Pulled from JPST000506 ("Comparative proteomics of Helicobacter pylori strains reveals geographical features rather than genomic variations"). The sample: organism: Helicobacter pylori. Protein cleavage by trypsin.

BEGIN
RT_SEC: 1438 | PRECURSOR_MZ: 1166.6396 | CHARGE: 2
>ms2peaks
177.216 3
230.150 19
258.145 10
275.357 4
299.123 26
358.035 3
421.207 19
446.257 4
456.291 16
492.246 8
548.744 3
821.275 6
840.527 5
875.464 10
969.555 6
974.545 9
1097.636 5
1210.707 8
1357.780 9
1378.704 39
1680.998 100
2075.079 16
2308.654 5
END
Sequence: [+57.0215]-SIYAC[+57.0215]PILFLQEGILTPIAR (prob. 0.70)
Measured neutral mass: 2331.265 Da
Peak identities: 456.291 y4 | 840.527 y8 | 969.555 y9 | 1097.636 y10 | 1210.707 y11 | 1357.780 y12 | 1680.998 y15 | 258.145 b2 | 421.207 b3 | 492.246 b4 | 230.150 a2